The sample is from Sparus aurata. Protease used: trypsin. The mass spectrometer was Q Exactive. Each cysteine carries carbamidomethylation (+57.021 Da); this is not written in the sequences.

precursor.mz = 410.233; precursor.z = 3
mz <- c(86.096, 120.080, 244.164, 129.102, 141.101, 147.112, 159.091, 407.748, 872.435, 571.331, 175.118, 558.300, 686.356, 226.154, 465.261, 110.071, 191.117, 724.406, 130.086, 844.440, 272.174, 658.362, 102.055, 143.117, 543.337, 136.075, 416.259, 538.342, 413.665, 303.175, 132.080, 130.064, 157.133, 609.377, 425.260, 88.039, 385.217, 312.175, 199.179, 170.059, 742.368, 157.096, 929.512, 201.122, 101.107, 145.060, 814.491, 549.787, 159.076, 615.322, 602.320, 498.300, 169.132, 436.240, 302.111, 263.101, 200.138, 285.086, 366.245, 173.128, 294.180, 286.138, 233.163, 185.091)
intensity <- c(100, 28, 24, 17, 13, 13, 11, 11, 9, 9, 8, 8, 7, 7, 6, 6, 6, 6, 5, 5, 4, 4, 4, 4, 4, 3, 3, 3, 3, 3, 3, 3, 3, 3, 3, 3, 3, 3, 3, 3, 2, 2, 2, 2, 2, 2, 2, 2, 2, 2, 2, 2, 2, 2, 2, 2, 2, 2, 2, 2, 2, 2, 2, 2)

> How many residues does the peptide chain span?
10 residues long.

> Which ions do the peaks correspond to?
147.11 (y1), 244.16 (y2), 814.49 (y7), 407.75 (y7 2+), 929.51 (y8), 465.26 (y8 2+), 558.30 (y9 2+), 129.10 (y1-H2O), 130.09 (y1-NH3), 226.15 (y2-H2O), 549.79 (y9-NH3 2+), 272.17 (a2), 302.11 (WD internal), 86.10 (immonium L/I), 88.04 (immonium D), 101.11 (immonium K), 120.08 (immonium F), 159.09 (immonium W)

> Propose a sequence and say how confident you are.
IWDVRPFAPK [very strong, 99%]

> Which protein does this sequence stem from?
U5 small nuclear ribonucleoprotein 40 kDa protein (SNRNP40, A0A671U937), residues 251 to 260.

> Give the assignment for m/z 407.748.
The annotation at m/z 407.748 is y7 2+, which stands for the last 7 residues (VRPFAPK), charge 2+.